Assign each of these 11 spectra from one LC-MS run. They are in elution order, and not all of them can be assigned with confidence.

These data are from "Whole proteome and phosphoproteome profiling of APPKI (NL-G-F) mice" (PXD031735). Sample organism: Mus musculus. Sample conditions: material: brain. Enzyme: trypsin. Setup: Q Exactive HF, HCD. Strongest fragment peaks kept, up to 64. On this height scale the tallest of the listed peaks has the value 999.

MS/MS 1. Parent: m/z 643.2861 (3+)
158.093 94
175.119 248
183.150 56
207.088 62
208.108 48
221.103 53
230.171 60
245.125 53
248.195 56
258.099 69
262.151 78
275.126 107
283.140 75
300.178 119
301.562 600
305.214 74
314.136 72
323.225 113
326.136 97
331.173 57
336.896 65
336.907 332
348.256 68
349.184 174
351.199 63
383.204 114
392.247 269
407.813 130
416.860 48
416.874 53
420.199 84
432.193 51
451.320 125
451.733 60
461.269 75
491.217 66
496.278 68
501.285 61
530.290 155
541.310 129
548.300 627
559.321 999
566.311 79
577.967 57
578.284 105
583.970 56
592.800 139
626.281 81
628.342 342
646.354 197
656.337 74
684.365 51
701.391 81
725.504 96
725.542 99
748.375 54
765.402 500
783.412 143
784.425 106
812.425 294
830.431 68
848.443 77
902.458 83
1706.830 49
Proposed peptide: (tmtpro)-SSS(ph)PGQHHS(ph)PLSSR, moderate / (tmtpro)-SS(ph)SPGQHHS(ph)PLSSR, very low
Positional isomers that this scan does not fully resolve.
Protein's organism: Mus musculus | Measured neutral mass: 1926.836 Da
Identified fragments for the leading candidate: 559.321 [y5] | 548.300 [b3-H3PO4] | 765.402 [y7-H3PO4] | 628.342 [y6-H3PO4] | 392.247 [b1] | 175.119 [y1] | 349.184 [y3] | 592.800 [y11-H3PO4 2+] | 541.310 [y5-H2O] | 383.204 [y7-H3PO4 2+] | 275.126 [int. HH] | 158.093 [y1-NH3] | 420.199 [int. PGQH] | 902.458 [y8-H3PO4] | 262.151 [y2] | 461.269 [b2-H2O] | 283.140 [int. PGQ] | 305.214 [cleaved tag] | 830.431 [b6-H3PO4] | 451.733 [y8-H3PO4 2+] | 331.173 [y3-H2O] | 245.125 [y2-NH3] | 432.193 [y7 2+]

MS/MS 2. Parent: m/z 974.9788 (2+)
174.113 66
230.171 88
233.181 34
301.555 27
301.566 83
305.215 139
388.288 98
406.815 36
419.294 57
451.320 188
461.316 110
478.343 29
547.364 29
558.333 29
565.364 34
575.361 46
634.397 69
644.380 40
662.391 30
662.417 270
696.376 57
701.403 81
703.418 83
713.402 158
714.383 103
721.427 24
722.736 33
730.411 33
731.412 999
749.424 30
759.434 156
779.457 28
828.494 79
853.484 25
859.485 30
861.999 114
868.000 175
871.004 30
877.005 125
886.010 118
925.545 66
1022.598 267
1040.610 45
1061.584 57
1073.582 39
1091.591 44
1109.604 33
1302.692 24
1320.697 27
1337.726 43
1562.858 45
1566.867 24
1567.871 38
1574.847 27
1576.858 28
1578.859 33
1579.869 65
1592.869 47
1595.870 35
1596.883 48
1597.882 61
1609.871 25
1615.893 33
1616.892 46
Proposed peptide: (tmtpro)-RNSS(ph)PPPS(ph)PNK(tmtpro), very high
Protein's organism: Mus musculus | Measured neutral mass: 1947.943 Da
Identified fragments: 731.412 [b4-H3PO4] | 662.417 [y3] | 1022.598 [y7-H3PO4] | 451.320 [y1] | 305.215 [cleaved tag] | 461.316 [b1] | 828.494 [y5-H3PO4] | 634.397 [a3] | 925.545 [y6-H3PO4] | 575.361 [b2] | 644.380 [b3-H2O] | 565.364 [y2] | 662.391 [b3] | 547.364 [a2] | 558.333 [b2-NH3]

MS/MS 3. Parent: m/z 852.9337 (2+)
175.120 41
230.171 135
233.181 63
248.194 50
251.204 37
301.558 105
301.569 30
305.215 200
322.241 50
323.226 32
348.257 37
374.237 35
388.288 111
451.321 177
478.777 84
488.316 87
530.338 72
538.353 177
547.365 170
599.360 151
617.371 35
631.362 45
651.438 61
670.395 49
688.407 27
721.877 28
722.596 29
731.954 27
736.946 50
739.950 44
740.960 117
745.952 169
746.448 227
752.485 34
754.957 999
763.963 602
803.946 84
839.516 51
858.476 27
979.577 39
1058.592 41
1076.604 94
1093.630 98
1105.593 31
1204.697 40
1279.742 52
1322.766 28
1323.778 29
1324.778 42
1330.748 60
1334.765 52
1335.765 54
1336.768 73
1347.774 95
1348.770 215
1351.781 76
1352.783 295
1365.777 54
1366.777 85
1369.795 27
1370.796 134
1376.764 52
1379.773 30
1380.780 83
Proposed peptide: (tmtpro)-S(ph)RSAS(ph)TISK(tmtpro), moderate / (tmtpro)-S(ph)RS(ph)ASTISK(tmtpro), very low
Positional isomers that this scan does not fully resolve.
Protein's organism: Mus musculus | Measured neutral mass: 1703.853 Da
Identified fragments for the leading candidate: 305.215 [cleaved tag] | 451.321 [y1] | 538.353 [y2] | 803.946 [precursor-H3PO4 2+] | 530.338 [b2-H3PO4] | 651.438 [y3] | 979.577 [y7-H3PO4] | 617.371 [b3-H3PO4] | 752.485 [y4] | 688.407 [b4-H3PO4]

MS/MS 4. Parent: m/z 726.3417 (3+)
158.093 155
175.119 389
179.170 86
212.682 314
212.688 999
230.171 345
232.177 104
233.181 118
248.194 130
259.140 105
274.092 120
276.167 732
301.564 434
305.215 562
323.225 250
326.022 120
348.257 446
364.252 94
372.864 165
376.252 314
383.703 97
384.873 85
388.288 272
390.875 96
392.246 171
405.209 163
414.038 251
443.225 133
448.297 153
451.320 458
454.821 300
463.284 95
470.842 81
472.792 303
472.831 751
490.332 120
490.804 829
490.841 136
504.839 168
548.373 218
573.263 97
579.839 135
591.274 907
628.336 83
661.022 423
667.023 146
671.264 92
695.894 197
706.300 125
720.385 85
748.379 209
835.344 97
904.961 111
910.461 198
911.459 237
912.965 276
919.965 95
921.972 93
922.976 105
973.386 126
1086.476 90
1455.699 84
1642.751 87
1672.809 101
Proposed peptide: (tmtpro)-ASK(tmtpro)IS(ph)S(ph)EDGEETR, very high
Measured neutral mass: 2176.003 Da
Identified fragments: 591.274 [y5] | 276.167 [y2] | 305.215 [cleaved tag] | 348.257 [a1] | 175.119 [y1] | 376.252 [b1] | 504.839 [b4 2+] | 405.209 [y3] | 158.093 [y1-NH3] | 448.297 [b3 2+] | 706.300 [y6] | 259.140 [y2-NH3] | 573.263 [y5-H2O] | 835.344 [y7] | 463.284 [b2]

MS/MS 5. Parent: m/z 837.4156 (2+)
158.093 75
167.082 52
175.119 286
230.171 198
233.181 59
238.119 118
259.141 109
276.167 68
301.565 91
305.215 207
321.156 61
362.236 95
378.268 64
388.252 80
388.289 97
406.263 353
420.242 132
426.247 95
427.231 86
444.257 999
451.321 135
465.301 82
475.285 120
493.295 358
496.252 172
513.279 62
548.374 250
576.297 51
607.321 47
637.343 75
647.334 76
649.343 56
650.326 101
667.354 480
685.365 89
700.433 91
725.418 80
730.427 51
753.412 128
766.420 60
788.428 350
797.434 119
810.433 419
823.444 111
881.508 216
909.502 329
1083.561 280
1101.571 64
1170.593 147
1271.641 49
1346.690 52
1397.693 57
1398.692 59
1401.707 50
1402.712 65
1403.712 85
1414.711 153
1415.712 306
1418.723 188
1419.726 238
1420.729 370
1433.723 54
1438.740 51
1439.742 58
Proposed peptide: (tmtpro)-TSPYGVPGS(ph)PATR, very high
Protein's organism: Mus musculus | Measured neutral mass: 1672.817 Da
Identified fragments: 444.257 [y4] | 667.354 [y7-H3PO4] | 810.433 [b5] | 493.295 [b2] | 406.263 [b1] | 788.428 [precursor-H3PO4 2+] | 909.502 [b6] | 175.119 [y1] | 1083.561 [y11-H3PO4] | 881.508 [a6] | 305.215 [cleaved tag] | 1170.593 [y12-H3PO4] | 753.412 [b4] | 475.285 [b2-H2O] | 823.444 [y9-H3PO4] | 259.141 [y2-NH3] | 426.247 [y4-H2O] | 427.231 [y4-NH3] | 465.301 [a2] | 725.418 [a4] | 158.093 [y1-NH3] | 276.167 [y2] | 378.268 [a1] | 513.279 [y5-H3PO4] | 766.420 [y8-H3PO4]

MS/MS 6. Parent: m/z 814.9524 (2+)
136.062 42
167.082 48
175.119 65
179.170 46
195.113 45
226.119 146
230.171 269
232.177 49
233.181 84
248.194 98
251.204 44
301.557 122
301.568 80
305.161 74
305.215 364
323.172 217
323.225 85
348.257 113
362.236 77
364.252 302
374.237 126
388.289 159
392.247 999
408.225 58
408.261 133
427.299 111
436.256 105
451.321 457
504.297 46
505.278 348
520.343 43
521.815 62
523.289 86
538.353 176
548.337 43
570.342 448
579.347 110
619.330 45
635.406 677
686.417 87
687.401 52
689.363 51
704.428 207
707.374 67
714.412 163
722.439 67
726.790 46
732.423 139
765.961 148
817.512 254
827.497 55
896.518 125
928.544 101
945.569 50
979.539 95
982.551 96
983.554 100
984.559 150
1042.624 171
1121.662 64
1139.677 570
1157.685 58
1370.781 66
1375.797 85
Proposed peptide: (tmtpro)-SPPQIS(ph)PSK(tmtpro), very high
Protein's organism: Mus musculus | Measured neutral mass: 1627.890 Da
Identified fragments: 392.247 [b1] | 635.406 [y3] | 1139.677 [y8-H3PO4] | 451.321 [y1] | 570.342 [y8-H3PO4 2+] | 305.215 [cleaved tag] | 364.252 [a1] | 817.512 [y5-H3PO4] | 323.172 [int. PPQ] | 704.428 [y4-H3PO4] | 538.353 [y2] | 1042.624 [y7-H3PO4] | 714.412 [b4] | 765.961 [precursor-H3PO4 2+] | 226.119 [int. PQ] | 896.518 [b6-H3PO4] | 436.256 [int. PPQI] | 686.417 [a4] | 521.815 [y7-H3PO4 2+] | 827.497 [b5] | 945.569 [y6-H3PO4] | 195.113 [int. PP] | 619.330 [y8 2+] | 520.343 [y2-H2O]

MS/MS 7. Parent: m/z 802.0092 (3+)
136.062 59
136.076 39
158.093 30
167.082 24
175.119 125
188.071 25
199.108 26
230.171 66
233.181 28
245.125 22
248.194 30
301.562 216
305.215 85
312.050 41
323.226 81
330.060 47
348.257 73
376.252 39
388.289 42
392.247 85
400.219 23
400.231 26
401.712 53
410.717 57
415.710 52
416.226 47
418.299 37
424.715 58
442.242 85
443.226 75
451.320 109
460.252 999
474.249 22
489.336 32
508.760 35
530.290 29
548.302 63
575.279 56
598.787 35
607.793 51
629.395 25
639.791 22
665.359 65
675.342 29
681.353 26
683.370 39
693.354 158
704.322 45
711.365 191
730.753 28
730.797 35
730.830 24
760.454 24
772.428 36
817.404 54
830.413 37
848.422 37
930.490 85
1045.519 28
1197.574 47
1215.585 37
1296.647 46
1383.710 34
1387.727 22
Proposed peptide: (tmtpro)-SSS(ph)YHVS(ph)M(ox)DLLEDPTSR, low / (tmtpro)-SS(ph)SYHVS(ph)M(ox)DLLEDPTSR, very low
Positional isomers that this scan does not fully resolve.
Protein's organism: Mus musculus | Measured neutral mass: 2403.006 Da
Identified fragments for the leading candidate: 460.252 [y4] | 711.365 [b4-H3PO4] | 175.119 [y1] | 442.242 [y4-H2O] | 305.215 [cleaved tag] | 930.490 [y8] | 392.247 [b1] | 443.226 [y4-NH3] | 548.302 [b3-H3PO4] | 424.715 [b5-H3PO4 2+] | 575.279 [y5] | 817.404 [y7] | 704.322 [y6] | 136.076 [immonium Y] | 848.422 [b5-H3PO4] | 158.093 [y1-NH3] | 1045.519 [y9] | 199.108 [int. PT] | 245.125 [y2-NH3] | 474.249 [b6-H3PO4 2+]

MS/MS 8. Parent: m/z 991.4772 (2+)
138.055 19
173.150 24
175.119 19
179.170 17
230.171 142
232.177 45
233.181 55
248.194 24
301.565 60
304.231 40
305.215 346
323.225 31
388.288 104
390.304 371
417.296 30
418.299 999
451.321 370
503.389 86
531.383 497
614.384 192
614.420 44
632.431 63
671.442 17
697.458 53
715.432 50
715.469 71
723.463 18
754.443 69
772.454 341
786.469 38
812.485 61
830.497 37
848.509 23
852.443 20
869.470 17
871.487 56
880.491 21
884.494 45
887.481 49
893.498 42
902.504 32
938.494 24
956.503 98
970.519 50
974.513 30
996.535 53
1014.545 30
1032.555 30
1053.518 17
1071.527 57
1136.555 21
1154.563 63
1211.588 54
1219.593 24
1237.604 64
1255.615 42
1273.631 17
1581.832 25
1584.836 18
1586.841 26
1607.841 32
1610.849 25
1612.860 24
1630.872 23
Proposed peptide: (tmtpro)-LITT(ph)DS(ph)DGTYK(tmtpro), high
Measured neutral mass: 1980.940 Da
Identified fragments: 418.299 [b1] | 531.383 [b2] | 390.304 [a1] | 451.321 [y1] | 305.215 [cleaved tag] | 772.454 [y4] | 614.384 [y2] | 956.503 [y6-H3PO4] | 503.389 [a2] | 715.469 [b4-H3PO4] | 754.443 [y4-H2O] | 632.431 [b3] | 1071.527 [y7-H3PO4] | 715.432 [y3] | 887.481 [y5] | 614.420 [b3-H2O] | 830.497 [b5-H3PO4] | 869.470 [y5-H2O]

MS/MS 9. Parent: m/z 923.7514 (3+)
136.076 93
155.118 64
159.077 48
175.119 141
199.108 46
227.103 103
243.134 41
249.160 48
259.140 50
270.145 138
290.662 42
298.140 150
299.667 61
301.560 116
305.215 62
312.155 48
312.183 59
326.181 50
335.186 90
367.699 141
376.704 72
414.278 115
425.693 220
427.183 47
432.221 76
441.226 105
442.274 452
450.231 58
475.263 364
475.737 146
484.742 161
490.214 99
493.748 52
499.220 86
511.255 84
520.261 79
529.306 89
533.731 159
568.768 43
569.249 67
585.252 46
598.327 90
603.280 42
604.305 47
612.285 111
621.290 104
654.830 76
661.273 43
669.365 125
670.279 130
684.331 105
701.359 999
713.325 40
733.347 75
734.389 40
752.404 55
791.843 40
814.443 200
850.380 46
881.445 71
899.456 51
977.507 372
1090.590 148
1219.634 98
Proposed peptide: (tmtpro)-HSS(ph)ATES(ph)ADSIEIYIPEAQTR, moderate / (tmtpro)-HSS(ph)AT(ph)ESADSIEIYIPEAQTR, very low / (tmtpro)-HSS(ph)ATESADS(ph)IEIYIPEAQTR, very low
Positional isomers that this scan does not fully resolve.
Protein's organism: Mus musculus | Measured neutral mass: 2768.232 Da
Identified fragments for the leading candidate: 701.359 [y6] | 442.274 [b1] | 977.507 [y8] | 475.263 [y4] | 425.693 [b5-H2O 2+] | 814.443 [y7] | 533.731 [b7-H3PO4 2+] | 298.140 [int. PEA] | 1090.590 [y9] | 175.119 [y1] | 670.279 [b10-H3PO4 2+] | 669.365 [b4-H3PO4] | 414.278 [a1] | 684.331 [y6-NH3] | 227.103 [int. PE] | 490.214 [b6-H2O 2+] | 1219.634 [y10] | 136.076 [immonium Y] | 335.186 [b4-H3PO4 2+] | 598.327 [b3-H3PO4] | 529.306 [b2] | 499.220 [b6 2+] | 569.249 [b8-H3PO4 2+] | 305.215 [cleaved tag] | 299.667 [b3-H3PO4 2+] | 450.231 [b6-H3PO4 2+] | 899.456 [b6-H3PO4] | 259.140 [y2-NH3] | 604.305 [y5] | 199.108 [int. PE-CO] | 850.380 [b5-H2O] | 243.134 [int. IE]

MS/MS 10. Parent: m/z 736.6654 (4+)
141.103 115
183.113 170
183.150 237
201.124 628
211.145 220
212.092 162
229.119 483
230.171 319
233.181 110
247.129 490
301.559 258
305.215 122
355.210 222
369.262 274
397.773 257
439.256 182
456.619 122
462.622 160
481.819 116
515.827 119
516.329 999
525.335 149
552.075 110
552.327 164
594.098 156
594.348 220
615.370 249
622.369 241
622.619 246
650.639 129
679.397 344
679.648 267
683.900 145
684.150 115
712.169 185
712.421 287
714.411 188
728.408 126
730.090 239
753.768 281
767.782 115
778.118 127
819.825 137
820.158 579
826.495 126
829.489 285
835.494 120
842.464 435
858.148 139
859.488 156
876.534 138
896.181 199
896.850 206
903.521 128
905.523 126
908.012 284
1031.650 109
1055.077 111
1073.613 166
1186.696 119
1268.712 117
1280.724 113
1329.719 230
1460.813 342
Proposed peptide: (tmtpro)-K(tmtpro)GPAS(ph)PTRPAAPRPTEAPLLDL, high
Protein's organism: Mus musculus | Measured neutral mass: 2942.632 Da
Identified fragments: 516.329 [b5-H3PO4 2+] | 247.129 [y2] | 229.119 [y2-H2O] | 1460.813 [y14] | 712.421 [precursor-H3PO4 4+ isotope] | 908.012 [y17 2+] | 369.262 [b1 2+] | 397.773 [b2 2+] | 355.210 [int. PTR] | 712.169 [precursor-H3PO4 4+] | 439.256 [int. PLLD] | 859.488 [y16 2+] | 305.215 [cleaved tag] | 481.819 [b4 2+] | 1055.077 [y21-H3PO4 2+] | 1031.650 [b5-H3PO4]

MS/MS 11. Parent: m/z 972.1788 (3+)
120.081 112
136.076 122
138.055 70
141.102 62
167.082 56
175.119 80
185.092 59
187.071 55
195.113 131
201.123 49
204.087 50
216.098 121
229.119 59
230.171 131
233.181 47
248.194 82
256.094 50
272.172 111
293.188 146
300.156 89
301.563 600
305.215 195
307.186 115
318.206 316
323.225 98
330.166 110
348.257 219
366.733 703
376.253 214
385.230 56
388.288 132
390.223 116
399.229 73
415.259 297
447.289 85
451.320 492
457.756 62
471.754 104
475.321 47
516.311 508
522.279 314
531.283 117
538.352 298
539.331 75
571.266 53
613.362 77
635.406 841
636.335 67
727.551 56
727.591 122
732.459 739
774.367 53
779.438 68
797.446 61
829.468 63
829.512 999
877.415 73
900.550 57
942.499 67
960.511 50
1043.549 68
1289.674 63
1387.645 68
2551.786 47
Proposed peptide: (tmtpro)-AAS(ph)PPSYTLDLGESQLAPPPSK(tmtpro), very high
Protein's organism: Mus musculus | Measured neutral mass: 2913.515 Da
Identified fragments: 829.512 [y5] | 635.406 [y3] | 732.459 [y4] | 366.733 [y4 2+] | 516.311 [b3-H3PO4] | 451.320 [y1] | 318.206 [y3 2+] | 538.352 [y2] | 415.259 [y5 2+] | 348.257 [a1] | 376.253 [b1] | 305.215 [cleaved tag] | 195.113 [int. PP] | 136.076 [immonium Y] | 216.098 [int. SQ] | 330.166 [int. TLD] | 300.156 [int. LGE] | 447.289 [b2] | 613.362 [b4-H3PO4] | 877.415 [b6-H2O] | 1387.645 [b10] | 1289.674 [b10-H3PO4] | 797.446 [b6-H3PO4] | 229.119 [int. LD] | 185.092 [int. PS] | 900.550 [y6] | 167.082 [int. PS-H2O] | 187.071 [int. GE] | 960.511 [b7-H3PO4] | 201.123 [int. LD-CO]